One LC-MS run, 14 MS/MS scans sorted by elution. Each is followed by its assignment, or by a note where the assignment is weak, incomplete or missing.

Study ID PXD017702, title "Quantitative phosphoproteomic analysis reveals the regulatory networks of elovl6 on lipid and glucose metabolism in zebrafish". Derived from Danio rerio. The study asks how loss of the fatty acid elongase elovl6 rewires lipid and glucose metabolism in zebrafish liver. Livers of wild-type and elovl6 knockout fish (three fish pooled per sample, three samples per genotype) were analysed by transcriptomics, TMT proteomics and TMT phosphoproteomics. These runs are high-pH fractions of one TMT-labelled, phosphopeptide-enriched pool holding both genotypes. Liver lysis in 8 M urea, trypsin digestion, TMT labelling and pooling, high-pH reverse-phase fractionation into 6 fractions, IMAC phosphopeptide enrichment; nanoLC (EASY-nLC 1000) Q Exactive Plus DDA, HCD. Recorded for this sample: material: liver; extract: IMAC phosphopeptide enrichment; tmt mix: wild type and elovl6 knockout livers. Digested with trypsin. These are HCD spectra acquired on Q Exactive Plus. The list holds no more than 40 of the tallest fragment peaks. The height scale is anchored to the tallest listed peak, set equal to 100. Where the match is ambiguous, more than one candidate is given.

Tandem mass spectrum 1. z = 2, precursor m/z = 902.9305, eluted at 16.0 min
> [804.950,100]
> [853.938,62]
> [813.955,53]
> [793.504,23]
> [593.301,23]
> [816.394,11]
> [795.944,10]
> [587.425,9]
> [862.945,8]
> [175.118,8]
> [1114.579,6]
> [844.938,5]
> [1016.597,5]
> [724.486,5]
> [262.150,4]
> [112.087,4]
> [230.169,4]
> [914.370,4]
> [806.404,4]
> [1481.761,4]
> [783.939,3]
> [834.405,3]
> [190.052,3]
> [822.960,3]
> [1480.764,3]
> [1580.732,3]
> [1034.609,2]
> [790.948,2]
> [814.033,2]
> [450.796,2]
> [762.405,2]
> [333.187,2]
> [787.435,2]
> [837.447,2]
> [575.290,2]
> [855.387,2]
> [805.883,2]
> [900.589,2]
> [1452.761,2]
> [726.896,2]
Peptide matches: {"[+229.1629]-K[+229.1629]HS[+79.9663]PGS[+79.9663]PYASR": 0.99}
Calculated mass: 1803.8476 Da
Error: -0.6 ppm
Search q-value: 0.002
Source protein: Cyclin-dependent kinase 12 (cdk12, F1R6Y1)
Position in protein: 336-346
Taxon: Danio rerio
Fragment assignments: 112.087 Imm-R-NH3, 175.118 y1, 230.169 cleaved tag, 262.150 y2, 333.187 y3, 575.290 y5-H2O, 587.425 b1, 593.301 y5, 724.486 b2, 793.504 b3-H3PO4, 816.394 y8-H3PO4, 853.938 prec-H3PO4^2, 914.370 y8, 1114.579 b6-H3PO4

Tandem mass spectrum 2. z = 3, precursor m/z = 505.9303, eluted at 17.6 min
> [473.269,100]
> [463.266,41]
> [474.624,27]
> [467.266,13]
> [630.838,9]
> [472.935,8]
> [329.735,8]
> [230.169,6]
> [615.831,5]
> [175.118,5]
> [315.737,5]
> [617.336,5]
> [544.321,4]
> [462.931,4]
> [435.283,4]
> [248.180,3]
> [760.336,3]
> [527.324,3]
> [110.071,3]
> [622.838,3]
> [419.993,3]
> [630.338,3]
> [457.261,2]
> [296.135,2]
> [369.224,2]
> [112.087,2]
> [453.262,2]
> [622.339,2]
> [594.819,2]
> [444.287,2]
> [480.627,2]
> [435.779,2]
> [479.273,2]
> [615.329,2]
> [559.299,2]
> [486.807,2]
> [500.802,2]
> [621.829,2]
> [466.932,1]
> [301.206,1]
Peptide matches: {"[+229.1629]-AK[+229.1629]PNMSSS[+79.9663]R": 0.50, "[+229.1629]-AK[+229.1629]PNMSS[+79.9663]SR": 0.35, "[+229.1629]-AK[+229.1629]PNMS[+79.9663]SSR": 0.10}
Positional isomers that this scan does not fully resolve.
Source protein: Tyrosine-protein phosphatase non-receptor type 11b isoform X1 (ptpn11b, A0AC58IJ70)
Position in protein: 554-562
Taxon: Danio rerio
Fragment assignments, taking the likeliest candidate: 112.087 Imm-R-NH3, 175.118 y1, 230.169 cleaved tag, 301.206 b1, 329.735 b2^2, 435.283 b4^2, 473.269 prec-H3PO4^3, 500.802 b5^2, 544.321 b6^2, 559.299 y8-H3PO4^2, 622.339 b8-H3PO4^2, 622.838 b8-H3PO4^2 M+1, 760.336 y7-H3PO4

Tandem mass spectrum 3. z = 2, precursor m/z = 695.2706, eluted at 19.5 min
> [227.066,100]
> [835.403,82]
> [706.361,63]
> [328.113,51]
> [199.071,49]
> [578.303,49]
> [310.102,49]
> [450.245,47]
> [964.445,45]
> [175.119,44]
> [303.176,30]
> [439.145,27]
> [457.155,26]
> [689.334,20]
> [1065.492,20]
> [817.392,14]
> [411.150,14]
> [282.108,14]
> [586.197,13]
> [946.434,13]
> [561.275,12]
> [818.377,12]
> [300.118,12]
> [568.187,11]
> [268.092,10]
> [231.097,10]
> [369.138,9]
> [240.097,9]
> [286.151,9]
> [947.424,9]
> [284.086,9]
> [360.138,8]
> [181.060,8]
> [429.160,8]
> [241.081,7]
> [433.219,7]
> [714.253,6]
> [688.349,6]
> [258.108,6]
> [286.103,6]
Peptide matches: {"[+42.0106]-S[+79.9663]DTEEQQFQR": 0.99}
Calculated mass: 1388.5246 Da
Error: +1.5 ppm
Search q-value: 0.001
Source protein: Transformer-2 protein homolog alpha (tra2a, Q7T2A0)
Position in protein: 2-11
Taxon: Danio rerio
Fragment assignments: 175.119 y1, 227.066 b2-H3PO4, 231.097 internal TE, 240.097 internal EQ-H2O, 258.108 internal EQ, 286.151 y2-NH3, 303.176 y2, 328.113 b3-H3PO4, 360.138 internal TEE, 433.219 y3-NH3, 450.245 y3, 457.155 b4-H3PO4, 561.275 y4-NH3, 578.303 y4, 586.197 b5-H3PO4, 689.334 y5-NH3, 706.361 y5, 714.253 b6-H3PO4, 817.392 y6-H2O, 818.377 y6-NH3, 835.403 y6, 946.434 y7-H2O, 947.424 y7-NH3, 964.445 y7, 1065.492 y8

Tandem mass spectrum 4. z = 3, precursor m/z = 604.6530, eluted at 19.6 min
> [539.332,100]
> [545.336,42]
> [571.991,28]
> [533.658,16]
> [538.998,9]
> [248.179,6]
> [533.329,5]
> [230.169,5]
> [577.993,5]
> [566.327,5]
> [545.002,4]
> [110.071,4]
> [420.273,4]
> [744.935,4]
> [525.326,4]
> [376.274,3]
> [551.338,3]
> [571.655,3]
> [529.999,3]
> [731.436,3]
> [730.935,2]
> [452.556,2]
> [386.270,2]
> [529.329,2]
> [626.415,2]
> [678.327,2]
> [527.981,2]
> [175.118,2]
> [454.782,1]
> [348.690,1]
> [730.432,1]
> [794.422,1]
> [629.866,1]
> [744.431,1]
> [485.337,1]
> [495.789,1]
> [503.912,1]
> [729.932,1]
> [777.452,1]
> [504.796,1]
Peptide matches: {"[+229.1629]-RVPGS[+79.9663]S[+79.9663]GRLHK[+229.1629]": 0.99}
Calculated mass: 1810.9374 Da
Error: -0.1 ppm
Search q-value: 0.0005
Fragment assignments: 110.071 Imm-H, 230.169 cleaved tag, 376.274 y1, 386.270 b1, 420.273 y5^2, 454.782 y6-H3PO4^2, 485.337 b2, 571.991 prec-H3PO4^3, 626.415 y3

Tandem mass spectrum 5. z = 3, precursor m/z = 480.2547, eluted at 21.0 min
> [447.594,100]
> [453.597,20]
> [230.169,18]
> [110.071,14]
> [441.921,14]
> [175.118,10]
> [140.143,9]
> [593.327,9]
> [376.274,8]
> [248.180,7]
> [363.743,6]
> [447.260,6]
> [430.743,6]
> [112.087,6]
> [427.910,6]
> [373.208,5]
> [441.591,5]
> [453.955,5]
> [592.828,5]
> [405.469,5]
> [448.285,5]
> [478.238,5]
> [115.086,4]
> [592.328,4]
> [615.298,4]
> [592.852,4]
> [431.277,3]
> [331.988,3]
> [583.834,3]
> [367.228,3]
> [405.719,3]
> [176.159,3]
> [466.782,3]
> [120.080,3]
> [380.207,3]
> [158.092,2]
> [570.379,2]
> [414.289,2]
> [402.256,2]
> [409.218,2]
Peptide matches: {"[+229.1629]-LAVGRHS[+79.9663]FSR": 0.98}
Calculated mass: 1437.7445 Da
Error: -1.5 ppm
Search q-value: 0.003
Source protein: non-specific serine/threonine protein kinase (ern1, A0AB13A8S4)
Position in protein: 719-728
Taxon: Danio rerio
Fragment assignments: 110.071 Imm-H, 112.087 Imm-R-NH3, 120.080 Imm-F, 158.092 y1-NH3, 175.118 y1, 230.169 cleaved tag, 363.743 b5^2, 409.218 y3, 414.289 b2, 447.594 prec-H3PO4^3, 466.782 b7-H3PO4^2, 478.238 y4-H3PO4, 570.379 b4, 583.834 b9-H3PO4^2, 615.298 y5-H3PO4

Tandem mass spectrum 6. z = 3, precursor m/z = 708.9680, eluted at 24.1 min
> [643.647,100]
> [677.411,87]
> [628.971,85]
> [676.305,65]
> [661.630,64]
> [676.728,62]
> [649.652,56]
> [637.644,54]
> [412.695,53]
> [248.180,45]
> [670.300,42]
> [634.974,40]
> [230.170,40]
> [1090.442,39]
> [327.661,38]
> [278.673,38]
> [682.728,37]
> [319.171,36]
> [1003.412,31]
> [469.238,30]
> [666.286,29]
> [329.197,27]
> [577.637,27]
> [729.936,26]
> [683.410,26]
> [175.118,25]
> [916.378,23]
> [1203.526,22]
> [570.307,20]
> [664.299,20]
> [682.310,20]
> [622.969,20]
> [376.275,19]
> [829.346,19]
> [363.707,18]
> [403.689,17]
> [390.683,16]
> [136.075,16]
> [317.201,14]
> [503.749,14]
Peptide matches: {"[+229.1629]-SRT[+79.9663]TS[+79.9663]LSSSYSMEGSR": 0.90, "[+229.1629]-S[+79.9663]RTTS[+79.9663]LSSSYSMEGSR": 0.05}
Positional isomers that this scan does not fully resolve.
Calculated mass: 2123.8799 Da
Error: +1.1 ppm
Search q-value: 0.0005
Source protein: Protein NDRG2 (ndrg2, Q5PR98)
Position in protein: 326-341
Taxon: Danio rerio
Fragment assignments, taking the likeliest candidate: 136.075 Imm-Y, 175.118 y1, 230.170 cleaved tag, 278.673 b3-H3PO4^2, 317.201 b1, 319.171 y3, 327.661 b3^2, 329.197 b4-H3PO4^2, 412.695 b5-H3PO4^2, 469.238 b6-H3PO4^2, 666.286 y6, 676.305 prec-H3PO4^3, 829.346 y7, 916.378 y8, 1003.412 y9, 1090.442 y10, 1203.526 y11

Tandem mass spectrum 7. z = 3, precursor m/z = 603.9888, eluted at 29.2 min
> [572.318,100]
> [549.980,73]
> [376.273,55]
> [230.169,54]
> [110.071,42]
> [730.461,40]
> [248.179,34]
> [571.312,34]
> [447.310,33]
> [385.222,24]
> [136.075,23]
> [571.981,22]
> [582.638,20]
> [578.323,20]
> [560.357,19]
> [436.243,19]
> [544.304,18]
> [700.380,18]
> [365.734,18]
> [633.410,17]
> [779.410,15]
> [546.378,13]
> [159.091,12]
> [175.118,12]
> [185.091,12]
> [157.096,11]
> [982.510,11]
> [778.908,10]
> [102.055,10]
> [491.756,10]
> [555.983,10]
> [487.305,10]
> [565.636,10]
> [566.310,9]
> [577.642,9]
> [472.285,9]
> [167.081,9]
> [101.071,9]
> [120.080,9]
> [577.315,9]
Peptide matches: {"[+229.1629]-LGSSGS[+79.9663]PGQPSVAK[+229.1629]": 0.75, "[+229.1629]-LGSS[+79.9663]GSPGQPSVAK[+229.1629]": 0.20}
Positional isomers that this scan does not fully resolve.
Source protein: RNA-binding motif protein 25b (rbm25b, A8DZA0)
Position in protein: 653-666
Taxon: Danio rerio
Fragment assignments, taking the likeliest candidate: 101.071 Imm-Q, 230.169 cleaved tag, 365.734 y5^2, 376.273 y1, 447.310 y2, 487.305 b3, 546.378 y3, 633.410 y4, 700.380 b6-H3PO4, 730.461 y5, 982.510 b9-H3PO4

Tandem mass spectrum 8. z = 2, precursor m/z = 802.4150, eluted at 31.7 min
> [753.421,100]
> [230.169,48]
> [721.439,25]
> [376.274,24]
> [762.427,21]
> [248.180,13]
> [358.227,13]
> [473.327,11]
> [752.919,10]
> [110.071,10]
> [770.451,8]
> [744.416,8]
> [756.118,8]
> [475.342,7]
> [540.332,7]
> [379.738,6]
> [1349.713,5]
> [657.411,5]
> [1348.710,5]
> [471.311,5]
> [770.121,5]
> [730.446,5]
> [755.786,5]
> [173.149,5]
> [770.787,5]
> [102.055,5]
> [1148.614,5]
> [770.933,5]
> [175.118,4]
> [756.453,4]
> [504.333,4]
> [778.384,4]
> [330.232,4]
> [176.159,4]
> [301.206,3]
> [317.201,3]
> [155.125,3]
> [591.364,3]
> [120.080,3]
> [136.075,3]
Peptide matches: {"[+229.1629]-QLS[+79.9663]SGMSEVK[+229.1629]": 0.75, "[+229.1629]-QLSS[+79.9663]GMSEVK[+229.1629]": 0.10, "[+229.1629]-QLSSGMS[+79.9663]EVK[+229.1629]": 0.10}
Positional isomers that this scan does not fully resolve.
Source protein: Heat shock protein beta-1 (hspb1, A4VAK4)
Position in protein: 87-96
Taxon: Danio rerio
Fragment assignments, taking the likeliest candidate: 102.055 Imm-E, 230.169 cleaved tag, 330.232 a1, 358.227 b1, 376.274 y1, 471.311 b2, 475.342 y2, 540.332 b3-H3PO4, 753.421 prec-H3PO4^2, 1148.614 y9-H3PO4

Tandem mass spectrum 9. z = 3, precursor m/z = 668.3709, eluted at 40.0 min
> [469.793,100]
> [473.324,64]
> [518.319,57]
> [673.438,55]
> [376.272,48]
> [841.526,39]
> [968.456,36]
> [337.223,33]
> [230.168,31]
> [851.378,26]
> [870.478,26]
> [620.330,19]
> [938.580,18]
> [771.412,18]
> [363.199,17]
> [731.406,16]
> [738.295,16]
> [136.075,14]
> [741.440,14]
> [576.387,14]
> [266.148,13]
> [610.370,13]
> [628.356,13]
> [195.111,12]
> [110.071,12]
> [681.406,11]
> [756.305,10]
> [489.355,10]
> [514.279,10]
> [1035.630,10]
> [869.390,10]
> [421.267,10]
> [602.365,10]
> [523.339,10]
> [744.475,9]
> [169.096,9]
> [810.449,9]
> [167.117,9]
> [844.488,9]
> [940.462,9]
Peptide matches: {"[+229.1629]-TNS[+79.9663]GSIVPPPAPSLK[+229.1629]": 0.75, "[+229.1629]-T[+79.9663]NSGSIVPPPAPSLK[+229.1629]": 0.20}
Positional isomers that this scan does not fully resolve.
Source protein: BAR/IMD domain-containing adapter protein 2-like 1 (baiap2l1a, E7F8C7)
Position in protein: 265-279
Taxon: Danio rerio
Fragment assignments, taking the likeliest candidate: 167.117 internal PP-CO, 169.096 internal PA, 195.111 internal PP, 230.168 cleaved tag, 266.148 internal PPA, 337.223 y4^2, 363.199 internal PPPA, 376.272 y1, 421.267 y6^2, 469.793 y7^2, 489.355 y2, 514.279 b3-H3PO4, 518.319 y8^2, 576.387 y3, 673.438 y4, 738.295 b5-H2O, 744.475 y5, 756.305 b5, 771.412 b6-H3PO4, 841.526 y6, 851.378 b6-H2O, 869.390 b6, 870.478 b7-H3PO4, 938.580 y7, 940.462 a7, 968.456 b7, 1035.630 y8

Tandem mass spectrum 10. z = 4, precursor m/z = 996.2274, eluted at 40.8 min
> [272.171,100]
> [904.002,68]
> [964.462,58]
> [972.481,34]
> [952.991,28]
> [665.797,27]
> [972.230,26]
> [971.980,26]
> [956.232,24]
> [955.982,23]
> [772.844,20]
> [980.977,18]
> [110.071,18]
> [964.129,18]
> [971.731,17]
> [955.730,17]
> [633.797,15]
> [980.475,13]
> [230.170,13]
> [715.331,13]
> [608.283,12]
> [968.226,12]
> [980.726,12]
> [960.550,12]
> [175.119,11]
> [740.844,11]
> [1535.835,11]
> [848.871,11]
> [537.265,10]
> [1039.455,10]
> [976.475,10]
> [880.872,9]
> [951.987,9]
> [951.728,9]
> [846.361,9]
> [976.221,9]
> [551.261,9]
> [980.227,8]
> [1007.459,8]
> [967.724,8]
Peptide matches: {"[+229.1629]-VEM[+15.9949]GTSNHNDVDM[+15.9949]SWIPQETLNQINK[+229.1629]AS[+79.9663]PR": 0.85, "another sequence or form": 0.15}
Calculated mass: 3980.8804 Da
Error: +0.0 ppm
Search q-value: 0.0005
Source protein: Translocon-associated protein subunit alpha (ssr1, Q8AWW3)
Position in protein: 245-274
Taxon: Danio rerio
Fragment assignments: 110.071 Imm-H, 175.119 y1, 230.170 cleaved tag, 272.171 y2, 551.261 b8^2, 608.283 b9^2, 665.797 b10^2, 715.331 b11^2, 772.844 b12^2, 846.361 b13^2, 880.872 b14-H2O^2, 904.002 y14-H3PO4^2, 952.991 y14^2, 960.550 y15-H3PO4^2, 964.462 b7, 971.731 prec-H3PO4^4, 971.980 prec-H3PO4^4 M+1, 972.230 prec-H3PO4^4 M+2, 972.481 prec-H3PO4^4 M+3, 980.227 prec-CH4SO^4, 980.475 prec-CH4SO^4 M+1, 980.726 prec-CH4SO^4 M+2, 980.977 prec-CH4SO^4 M+3, 1039.455 b16^2

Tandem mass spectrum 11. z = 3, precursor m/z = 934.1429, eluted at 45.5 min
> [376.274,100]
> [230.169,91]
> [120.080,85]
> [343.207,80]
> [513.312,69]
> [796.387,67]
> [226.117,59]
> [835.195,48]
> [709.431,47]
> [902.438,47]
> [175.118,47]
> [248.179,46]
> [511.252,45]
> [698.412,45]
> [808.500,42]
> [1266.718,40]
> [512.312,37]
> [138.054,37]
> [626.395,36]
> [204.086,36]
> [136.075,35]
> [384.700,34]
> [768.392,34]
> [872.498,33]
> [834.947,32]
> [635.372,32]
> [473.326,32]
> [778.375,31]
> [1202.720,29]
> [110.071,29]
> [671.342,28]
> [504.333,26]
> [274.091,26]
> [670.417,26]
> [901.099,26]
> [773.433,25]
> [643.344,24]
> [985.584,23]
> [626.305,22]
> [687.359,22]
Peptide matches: {"[+229.1629]-RGS[+79.9663]SVPQFTNSPTM[+15.9949]IVM[+15.9949]IGLPAR": 0.85, "[+229.1629]-RGSS[+79.9663]VPQFTNSPTM[+15.9949]IVM[+15.9949]IGLPAR": 0.15}
Positional isomers that this scan does not fully resolve.
Calculated mass: 2799.4016 Da
Error: +1.9 ppm
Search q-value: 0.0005
Source protein: 6-phosphofructo-2-kinase/fructose-2, 6-bisphosphatase isoform X1 (si:dkey-96f10.1, A0A8M1RL50)
Position in protein: 24-46
Taxon: Danio rerio
Fragment assignments, taking the likeliest candidate: 120.080 Imm-F, 175.118 y1, 230.169 cleaved tag, 343.207 y3, 511.252 b7^2, 512.312 b3-H3PO4, 513.312 y5, 626.305 b9-H2O^2, 626.395 y6, 643.344 b10-H3PO4^2, 698.412 b5-H3PO4, 709.431 y7-CH4SO, 768.392 a5, 773.433 y7, 778.375 b5-H2O, 796.387 b5, 808.500 y8-CH4SO, 872.498 y8, 985.584 y9, 1266.718 y12-CH4SO

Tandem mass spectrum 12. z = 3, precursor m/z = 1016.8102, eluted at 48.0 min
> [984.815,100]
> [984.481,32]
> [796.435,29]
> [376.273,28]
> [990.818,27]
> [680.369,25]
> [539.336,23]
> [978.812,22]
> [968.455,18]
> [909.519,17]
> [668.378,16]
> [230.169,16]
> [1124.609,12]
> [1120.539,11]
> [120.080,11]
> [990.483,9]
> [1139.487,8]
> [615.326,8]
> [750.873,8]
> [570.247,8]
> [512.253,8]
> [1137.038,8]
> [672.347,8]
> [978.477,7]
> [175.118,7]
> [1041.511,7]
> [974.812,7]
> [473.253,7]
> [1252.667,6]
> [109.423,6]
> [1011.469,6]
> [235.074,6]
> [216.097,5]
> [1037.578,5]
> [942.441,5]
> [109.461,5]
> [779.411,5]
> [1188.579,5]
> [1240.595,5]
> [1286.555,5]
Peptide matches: {"[+229.1629]-AAGGEGS[+79.9663]SNVFSM[+15.9949]FEQSQIQEYK[+229.1629]": 0.50, "[+229.1629]-AAGGEGSS[+79.9663]NVFSM[+15.9949]FEQSQIQEYK[+229.1629]": 0.50}
Positional isomers that this scan does not fully resolve.
Source protein: Myosin regulatory light chain 2, skeletal muscle isoform A (mylpfa, O93409)
Position in protein: 10-32
Taxon: Danio rerio
Fragment assignments, taking the likeliest candidate: 120.080 Imm-F, 230.169 cleaved tag, 376.273 y1, 539.336 y2, 615.326 b5, 668.378 y3, 672.347 b6, 779.411 y4-NH3, 796.435 y4, 909.519 y5, 942.441 b9-H3PO4, 1037.578 y6, 1041.511 b10-H3PO4, 1124.609 y7, 1139.487 b10, 1188.579 b11-H3PO4, 1252.667 y8, 1286.555 b11

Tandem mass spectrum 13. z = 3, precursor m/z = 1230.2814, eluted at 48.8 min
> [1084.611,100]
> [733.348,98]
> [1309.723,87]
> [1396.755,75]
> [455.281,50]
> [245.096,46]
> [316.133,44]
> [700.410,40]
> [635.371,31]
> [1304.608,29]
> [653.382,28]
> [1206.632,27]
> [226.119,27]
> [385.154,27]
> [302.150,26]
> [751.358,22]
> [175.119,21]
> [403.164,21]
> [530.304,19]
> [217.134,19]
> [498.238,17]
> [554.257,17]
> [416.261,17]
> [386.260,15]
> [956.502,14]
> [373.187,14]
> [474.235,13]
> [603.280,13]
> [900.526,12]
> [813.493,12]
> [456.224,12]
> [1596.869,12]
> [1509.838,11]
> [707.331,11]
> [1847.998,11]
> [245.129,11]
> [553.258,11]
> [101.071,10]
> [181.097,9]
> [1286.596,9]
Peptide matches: {"[+229.1629]-GVS[+79.9663]PTPPSASNPFGATPM[+15.9949]ASISPQPSSLGLNQLR": 0.90}
Calculated mass: 3687.8171 Da
Error: +1.4 ppm
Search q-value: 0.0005
Fragment assignments: 101.071 Imm-Q, 175.119 y1, 217.134 internal PF-CO, 226.119 internal PQ, 245.096 internal PM[+15.9949], 245.129 internal PF, 302.150 internal PFG, 316.133 internal PM[+15.9949]A, 373.187 internal PFGA, 386.260 b2, 403.164 internal PM[+15.9949]AS, 416.261 y3, 455.281 b3-H3PO4, 474.235 internal PFGAT, 530.304 y4, 553.258 b3, 554.257 internal PPSASN, 603.280 internal PM[+15.9949]ASIS, 653.382 b5-H3PO4, 700.410 y6, 733.348 b5-H2O, 751.358 b5, 813.493 y7, 900.526 y8, 956.502 y18^2, 1084.611 y10, 1206.632 b11-H3PO4, 1286.596 b11-H2O, 1304.608 b11, 1309.723 y12, 1396.755 y13, 1509.838 y14, 1596.869 y15, 1847.998 y18-CH4SO

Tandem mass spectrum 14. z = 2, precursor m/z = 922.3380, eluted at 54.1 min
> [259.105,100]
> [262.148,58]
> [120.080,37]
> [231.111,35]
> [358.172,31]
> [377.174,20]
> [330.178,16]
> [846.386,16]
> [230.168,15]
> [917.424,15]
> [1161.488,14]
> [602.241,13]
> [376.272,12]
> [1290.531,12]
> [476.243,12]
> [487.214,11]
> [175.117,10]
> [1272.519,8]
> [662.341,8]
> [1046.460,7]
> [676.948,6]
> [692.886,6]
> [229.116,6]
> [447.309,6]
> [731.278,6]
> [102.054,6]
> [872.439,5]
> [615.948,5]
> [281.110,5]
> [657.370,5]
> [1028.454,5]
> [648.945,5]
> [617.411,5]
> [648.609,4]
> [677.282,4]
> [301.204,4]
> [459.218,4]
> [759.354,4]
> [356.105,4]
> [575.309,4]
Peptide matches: {"[+42.0106]-S[+79.9663]FVEDEAS[+79.9663]DSVVDSR": 0.90, "[+42.0106]-S[+79.9663]FVEDEASDS[+79.9663]VVDSR": 0.05}
Positional isomers that this scan does not fully resolve.
Calculated mass: 1842.6598 Da
Error: +0.9 ppm
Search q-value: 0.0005
Source protein: Nucleophosmin/nucleoplasmin, 3 (npm3, Q5BLA5)
Position in protein: 2-16
Taxon: Danio rerio
Fragment assignments, taking the likeliest candidate: 102.054 Imm-E, 120.080 Imm-F, 175.117 y1, 229.116 internal VE, 259.105 b2-H3PO4, 262.148 y2, 358.172 b3-H3PO4, 377.174 y3, 459.218 y4-NH3, 476.243 y4, 487.214 b4-H3PO4, 575.309 y5, 602.241 b5-H3PO4, 662.341 y6, 731.278 b6-H3PO4, 759.354 y7-H2O, 846.386 y8-H3PO4, 917.424 y9-H3PO4, 1046.460 y10-H3PO4, 1161.488 y11-H3PO4, 1290.531 y12-H3PO4